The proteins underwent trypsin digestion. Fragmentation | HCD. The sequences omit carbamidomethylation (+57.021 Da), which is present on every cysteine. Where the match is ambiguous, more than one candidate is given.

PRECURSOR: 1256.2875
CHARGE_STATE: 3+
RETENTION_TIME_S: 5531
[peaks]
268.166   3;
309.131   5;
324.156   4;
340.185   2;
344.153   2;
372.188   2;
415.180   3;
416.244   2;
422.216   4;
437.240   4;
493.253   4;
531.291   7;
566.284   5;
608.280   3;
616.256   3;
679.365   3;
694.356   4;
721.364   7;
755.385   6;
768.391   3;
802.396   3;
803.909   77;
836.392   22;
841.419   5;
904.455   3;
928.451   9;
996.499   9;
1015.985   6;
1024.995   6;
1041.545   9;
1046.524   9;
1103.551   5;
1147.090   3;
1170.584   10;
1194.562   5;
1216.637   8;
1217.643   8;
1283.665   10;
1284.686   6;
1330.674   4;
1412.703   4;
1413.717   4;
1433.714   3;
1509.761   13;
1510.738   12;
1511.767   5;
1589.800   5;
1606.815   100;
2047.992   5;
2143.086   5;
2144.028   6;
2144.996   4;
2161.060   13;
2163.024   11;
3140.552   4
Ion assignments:
1606.815,y14
803.909,y14^2+
836.392,b8
1509.761,y13
2161.060,b21
1283.665,y11
1170.584,y10
928.451,y8
1046.524,b10
1041.545,y9
1217.643,b12 isotope
1216.637,b12
721.364,b7
531.291,y5
2144.028,b21-17
755.385,y13^2+
1103.551,b11
1589.800,y14-17
566.284,int(PPELE)
841.419,y7
309.131,b3
422.216,b4
437.240,int(IPPE)
1330.674,b13
694.356,y6
1413.717,y12 isotope
1412.703,y12
493.253,b5
324.156,int(PPE)
268.166,int(PLG)
679.365,int(PPELEL)
415.180,int(ADLD)
608.280,b6
802.396,b16^2+
340.185,int(PEL)
344.153,y3-17
372.188,int(GINS)
Possible peptides:
  GHNIADLDPLGINSADLDDTIPPELELSFYGLGER - confident
Elemental formula: C166H256N42O58
Calculated mass: 3765.8374 Da
Mass error: +0.9 ppm
Matched intensity: 80%
Bond coverage: 21 of 34
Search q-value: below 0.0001
Observed mass: 3765.841 Da
Residues whose order the peaks leave open: G1-N3, P9-L10, S14-D16, L17-I21, G31-R35